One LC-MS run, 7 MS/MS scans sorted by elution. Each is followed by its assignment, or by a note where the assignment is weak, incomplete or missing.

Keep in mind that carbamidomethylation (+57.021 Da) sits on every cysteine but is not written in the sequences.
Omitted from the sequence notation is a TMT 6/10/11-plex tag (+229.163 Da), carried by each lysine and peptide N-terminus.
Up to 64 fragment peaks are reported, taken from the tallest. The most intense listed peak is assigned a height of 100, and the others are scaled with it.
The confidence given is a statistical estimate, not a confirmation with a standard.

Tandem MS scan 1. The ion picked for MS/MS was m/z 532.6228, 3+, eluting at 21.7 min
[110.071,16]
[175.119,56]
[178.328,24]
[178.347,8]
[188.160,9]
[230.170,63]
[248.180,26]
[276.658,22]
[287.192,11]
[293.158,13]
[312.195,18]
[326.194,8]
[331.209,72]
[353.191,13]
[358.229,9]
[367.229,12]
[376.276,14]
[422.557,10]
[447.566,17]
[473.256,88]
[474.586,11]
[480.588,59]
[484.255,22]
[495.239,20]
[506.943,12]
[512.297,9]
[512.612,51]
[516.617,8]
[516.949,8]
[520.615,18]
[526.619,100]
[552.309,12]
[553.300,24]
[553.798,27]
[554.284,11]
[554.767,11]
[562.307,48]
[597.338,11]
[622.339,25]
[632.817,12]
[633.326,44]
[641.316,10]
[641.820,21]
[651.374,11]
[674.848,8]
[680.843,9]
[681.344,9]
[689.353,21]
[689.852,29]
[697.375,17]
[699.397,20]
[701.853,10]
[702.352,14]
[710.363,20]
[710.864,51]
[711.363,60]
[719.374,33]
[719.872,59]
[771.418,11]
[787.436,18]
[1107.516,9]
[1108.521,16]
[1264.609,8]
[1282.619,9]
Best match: no peptide assigned

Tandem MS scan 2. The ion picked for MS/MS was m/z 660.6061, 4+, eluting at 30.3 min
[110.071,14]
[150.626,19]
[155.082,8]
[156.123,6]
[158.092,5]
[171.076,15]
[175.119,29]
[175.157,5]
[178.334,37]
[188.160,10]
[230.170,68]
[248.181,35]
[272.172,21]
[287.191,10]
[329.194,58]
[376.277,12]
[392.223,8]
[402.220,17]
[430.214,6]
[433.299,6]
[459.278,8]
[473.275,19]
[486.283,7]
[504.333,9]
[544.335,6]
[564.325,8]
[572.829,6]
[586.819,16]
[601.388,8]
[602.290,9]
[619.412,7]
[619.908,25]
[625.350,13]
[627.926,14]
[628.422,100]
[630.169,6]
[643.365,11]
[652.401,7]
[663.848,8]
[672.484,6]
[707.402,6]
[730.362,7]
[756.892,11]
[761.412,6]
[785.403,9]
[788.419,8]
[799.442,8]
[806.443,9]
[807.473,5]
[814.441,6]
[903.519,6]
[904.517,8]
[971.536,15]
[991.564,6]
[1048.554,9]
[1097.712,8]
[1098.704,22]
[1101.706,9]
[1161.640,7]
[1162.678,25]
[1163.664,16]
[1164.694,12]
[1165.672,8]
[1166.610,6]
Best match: GDKGEP[+15.9949]GGPGADGVP[+15.9949]GKDGPR
Confidence: 65%
Not ruled out: other, 35%
Peak annotations: 158.092 y1-NH3+, 175.119 y1+, 230.170 cleaved tag, 272.172 y2+, 287.191 b1+, 329.194 y3+, 402.220 b2+, 473.275 b5++, 486.283 y7++, 564.325 y9++, 586.819 b8++, 643.365 int P[+15.9949]GKD, 756.892 b12++, 785.403 b13++, 971.536 y7+

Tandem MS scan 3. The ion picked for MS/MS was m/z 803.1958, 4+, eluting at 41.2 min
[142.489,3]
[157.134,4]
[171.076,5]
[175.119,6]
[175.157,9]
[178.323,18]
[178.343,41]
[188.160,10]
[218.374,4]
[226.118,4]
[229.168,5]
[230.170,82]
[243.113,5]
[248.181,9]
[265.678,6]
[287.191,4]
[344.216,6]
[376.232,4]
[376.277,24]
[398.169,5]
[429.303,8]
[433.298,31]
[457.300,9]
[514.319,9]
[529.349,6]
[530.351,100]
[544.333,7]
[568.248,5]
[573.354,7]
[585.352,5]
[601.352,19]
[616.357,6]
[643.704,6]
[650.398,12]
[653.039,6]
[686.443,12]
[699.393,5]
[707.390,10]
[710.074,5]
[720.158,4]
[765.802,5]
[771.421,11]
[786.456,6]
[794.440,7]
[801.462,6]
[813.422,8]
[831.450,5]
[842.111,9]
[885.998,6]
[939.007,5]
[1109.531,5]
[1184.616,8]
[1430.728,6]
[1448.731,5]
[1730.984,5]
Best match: GGLGSP[+15.9949]GPKGDKGEP[+15.9949]GGP[+15.9949]GADGVPGK
Confidence: 65%
Not ruled out: other, 35%
Peak annotations: 171.076 int P[+15.9949]G, 230.170 cleaved tag, 265.678 y3++, 287.191 b1+, 344.216 b2+, 376.277 y1+, 398.169 int P[+15.9949]GGP[+15.9949]G, 429.303 a3+, 433.298 y2+, 457.300 b3+, 514.319 b4+, 530.351 y3+, 544.333 int KGE, 573.354 a5+, 601.352 b5+, 686.443 y5+, 699.393 b11++, 771.421 b7+, 801.462 y6+, 842.111 b21+++

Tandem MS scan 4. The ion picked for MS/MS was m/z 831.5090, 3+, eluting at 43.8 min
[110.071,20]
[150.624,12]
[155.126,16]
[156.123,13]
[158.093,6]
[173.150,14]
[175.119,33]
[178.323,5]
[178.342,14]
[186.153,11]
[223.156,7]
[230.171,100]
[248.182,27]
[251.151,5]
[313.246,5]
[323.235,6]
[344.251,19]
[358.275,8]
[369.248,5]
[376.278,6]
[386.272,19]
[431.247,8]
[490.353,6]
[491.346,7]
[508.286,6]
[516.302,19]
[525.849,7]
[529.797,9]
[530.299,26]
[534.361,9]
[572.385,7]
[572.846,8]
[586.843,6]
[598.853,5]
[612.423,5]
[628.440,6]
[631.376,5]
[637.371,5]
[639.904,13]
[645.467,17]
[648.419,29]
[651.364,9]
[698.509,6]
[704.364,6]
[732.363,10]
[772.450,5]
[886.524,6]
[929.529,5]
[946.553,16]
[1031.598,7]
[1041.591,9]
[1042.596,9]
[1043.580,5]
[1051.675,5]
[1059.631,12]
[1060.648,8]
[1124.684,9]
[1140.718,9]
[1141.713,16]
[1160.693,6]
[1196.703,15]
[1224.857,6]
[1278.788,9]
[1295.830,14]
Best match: RKPLNIDHLGEDKLR selected as M+1
Confidence: 99%
Not ruled out: none in contention
Chemical formula: C102[13C]12H194N29[15N]3O29; Backbone bonds with an ion: 7 of 14; Organism: Homo sapiens
Peak annotations: 110.071 imm(H), 158.093 y1-NH3+, 175.119 y1+, 230.171 cleaved tag, 323.235 y3++, 358.275 a1+, 386.272 b1+, 525.849 b5-NH3++, 534.361 b5++, 598.853 y8++, 628.440 y3-NH3+, 639.904 b7-NH3++, 645.467 y3+, 648.419 b7++, 929.529 y6-NH3+, 946.553 y6+, 1042.596 y7-NH3+, 1059.631 y7+, 1196.703 y8+, 1278.788 b7-NH3+, 1295.830 b7+

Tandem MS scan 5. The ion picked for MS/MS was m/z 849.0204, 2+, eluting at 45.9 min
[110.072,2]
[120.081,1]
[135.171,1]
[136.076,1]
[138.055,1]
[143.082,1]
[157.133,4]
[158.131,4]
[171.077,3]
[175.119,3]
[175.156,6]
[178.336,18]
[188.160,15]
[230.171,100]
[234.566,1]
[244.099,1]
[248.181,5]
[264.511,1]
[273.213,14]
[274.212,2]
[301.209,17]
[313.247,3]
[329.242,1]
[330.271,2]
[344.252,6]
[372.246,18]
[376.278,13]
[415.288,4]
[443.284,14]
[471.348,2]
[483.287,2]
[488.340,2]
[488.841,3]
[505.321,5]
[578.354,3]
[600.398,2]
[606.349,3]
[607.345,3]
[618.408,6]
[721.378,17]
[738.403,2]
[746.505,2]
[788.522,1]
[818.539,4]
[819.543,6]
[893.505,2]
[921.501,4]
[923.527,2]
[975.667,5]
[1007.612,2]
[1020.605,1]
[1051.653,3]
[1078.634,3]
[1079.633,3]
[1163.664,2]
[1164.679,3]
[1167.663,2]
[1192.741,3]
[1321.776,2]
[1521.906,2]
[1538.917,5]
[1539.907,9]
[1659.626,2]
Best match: AAAYDKLEK selected as M+1
Confidence: 99%
Not ruled out: none in contention
Chemical formula: C69[13C]12H133N14[15N]3O21; Backbone bonds with an ion: 8 of 8; Organism: Homo sapiens
Peak annotations: 136.076 imm(Y), 230.171 cleaved tag, 273.213 a1+, 301.209 b1+, 344.252 a2+, 372.246 b2+, 376.278 y1+, 415.288 a3+, 443.284 b3+, 488.340 y4++, 488.841 y4++ 13C, 505.321 y2+, 578.354 a4+, 600.398 y3-H2O+, 606.349 b4+, 618.408 y3+, 721.378 b5+, 975.667 y4+, 1078.634 b6+, 1079.633 b6+ 13C

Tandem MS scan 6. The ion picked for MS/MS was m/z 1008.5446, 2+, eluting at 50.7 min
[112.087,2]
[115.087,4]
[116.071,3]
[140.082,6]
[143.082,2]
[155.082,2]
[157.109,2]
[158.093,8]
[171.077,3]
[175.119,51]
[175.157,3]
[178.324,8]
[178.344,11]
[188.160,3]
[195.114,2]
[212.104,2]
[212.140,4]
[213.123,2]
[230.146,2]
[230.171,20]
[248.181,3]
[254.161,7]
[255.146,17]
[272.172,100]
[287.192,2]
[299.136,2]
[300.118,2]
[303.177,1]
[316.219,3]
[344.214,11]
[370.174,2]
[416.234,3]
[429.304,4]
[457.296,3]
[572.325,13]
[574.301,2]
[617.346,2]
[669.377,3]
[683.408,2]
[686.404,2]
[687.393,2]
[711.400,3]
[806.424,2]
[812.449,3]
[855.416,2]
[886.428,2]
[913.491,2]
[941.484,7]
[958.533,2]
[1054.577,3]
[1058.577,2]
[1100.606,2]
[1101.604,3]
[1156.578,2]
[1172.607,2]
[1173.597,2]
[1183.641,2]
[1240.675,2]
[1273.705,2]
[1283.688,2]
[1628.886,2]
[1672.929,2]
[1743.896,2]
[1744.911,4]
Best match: NIDRTELQTITNDPR selected as M+1
Confidence: 99%
Not ruled out: none in contention
Chemical formula: C81[13C]4H144N25[15N]O30; Backbone bonds with an ion: 6 of 14; Organism: Homo sapiens
Peak annotations: 112.087 imm(R-NH3), 157.109 y1-H2O+, 158.093 y1-NH3+, 175.119 y1+, 230.171 cleaved tag, 254.161 y2-H2O+, 255.146 y2-NH3+, 272.172 y2+, 316.219 a1+, 344.214 b1+, 370.174 y3-NH3+, 429.304 a2+, 457.296 b2+, 572.325 b3+, 711.400 b4-NH3+, 812.449 b5-NH3+, 941.484 b6-NH3+, 1054.577 b7-NH3+, 1283.688 b9-NH3+, 1628.886 b12+

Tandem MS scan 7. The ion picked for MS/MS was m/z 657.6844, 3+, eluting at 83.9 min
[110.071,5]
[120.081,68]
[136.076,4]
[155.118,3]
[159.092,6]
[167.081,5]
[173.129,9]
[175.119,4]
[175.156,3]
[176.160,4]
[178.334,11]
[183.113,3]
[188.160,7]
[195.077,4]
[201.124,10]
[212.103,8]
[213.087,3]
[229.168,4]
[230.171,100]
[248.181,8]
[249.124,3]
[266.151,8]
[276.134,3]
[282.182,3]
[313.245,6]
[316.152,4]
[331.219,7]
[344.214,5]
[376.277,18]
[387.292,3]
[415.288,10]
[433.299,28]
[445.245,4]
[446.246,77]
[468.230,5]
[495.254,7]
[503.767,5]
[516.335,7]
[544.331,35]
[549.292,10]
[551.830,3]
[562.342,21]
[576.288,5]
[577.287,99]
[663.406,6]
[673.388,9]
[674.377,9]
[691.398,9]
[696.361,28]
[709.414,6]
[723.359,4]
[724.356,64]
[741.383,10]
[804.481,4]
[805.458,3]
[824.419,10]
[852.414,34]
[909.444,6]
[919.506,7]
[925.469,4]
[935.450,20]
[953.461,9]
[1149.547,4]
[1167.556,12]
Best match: unknown

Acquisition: Sample: Homo sapiens. The study screens proteins in lower extremity arteries from patients with type 2 diabetes and from non-diabetic controls to find therapeutic targets for diabetic vascular complications. Three diabetic and three control artery samples, obtained at amputation, were labelled with a 6-plex TMT and measured together in repeated injections. Lower extremity artery tissue from amputations; proteins digested and TMT6-labelled, pooled, analysed by LC-MS/MS on a TripleTOF 5600 with a 95 min gradient, two repeat injections. Sample conditions: material: lower extremity artery. The digesting enzyme was trypsin. The instrument in this experiment was TripleTOF 5600; ions were fragmented by HCD.